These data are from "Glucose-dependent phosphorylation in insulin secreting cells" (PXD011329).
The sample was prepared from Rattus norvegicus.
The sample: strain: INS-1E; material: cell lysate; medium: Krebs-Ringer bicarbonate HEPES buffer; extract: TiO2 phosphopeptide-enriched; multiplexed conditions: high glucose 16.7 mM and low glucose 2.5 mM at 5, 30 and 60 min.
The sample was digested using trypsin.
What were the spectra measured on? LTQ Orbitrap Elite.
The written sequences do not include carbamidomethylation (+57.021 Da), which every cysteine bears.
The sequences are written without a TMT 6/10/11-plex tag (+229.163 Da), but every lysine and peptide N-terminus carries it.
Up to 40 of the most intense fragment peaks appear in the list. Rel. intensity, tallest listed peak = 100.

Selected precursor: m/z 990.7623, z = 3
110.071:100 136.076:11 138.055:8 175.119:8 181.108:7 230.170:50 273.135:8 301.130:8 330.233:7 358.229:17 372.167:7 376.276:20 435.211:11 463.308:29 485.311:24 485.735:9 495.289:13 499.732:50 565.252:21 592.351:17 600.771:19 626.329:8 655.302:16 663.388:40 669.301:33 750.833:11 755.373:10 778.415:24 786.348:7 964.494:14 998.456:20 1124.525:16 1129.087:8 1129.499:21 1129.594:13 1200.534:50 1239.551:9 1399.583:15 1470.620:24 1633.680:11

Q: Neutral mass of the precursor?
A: Subtract 1.00728 from the m/z and multiply the result by 3: 2969.265 Da.

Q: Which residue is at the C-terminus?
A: Lysine (K)

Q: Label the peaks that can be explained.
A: 110.071 [immonium H], 136.076 [immonium Y], 230.170 [intact tag], 273.135 [HY-CO internal], 301.130 [HY internal], 330.233 [a1], 358.229 [b1], 372.167 [AHY internal], 376.276 [y1], 435.211 [b5²⁺], 463.308 [y2], 495.289 [b2], 499.732 [b6²⁺], 565.252 [b7²⁺], 592.351 [y3], 600.771 [b8²⁺], 626.329 [b3], 663.388 [y4], 669.301 [b9²⁺], 750.833 [b10²⁺], 755.373 [b4], 778.415 [y5], 786.348 [b11²⁺], 964.494 [y6], 998.456 [b6], 1124.525 [y7], 1129.499 [b7], 1200.534 [b8], 1239.551 [y8], 1399.583 [y9], 1470.620 [y10], 1633.680 [y11]

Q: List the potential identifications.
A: QHMENEMAHYACDCWDAESK (0.99)

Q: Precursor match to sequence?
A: Expected m/z 990.7608; deviation +1.5 ppm.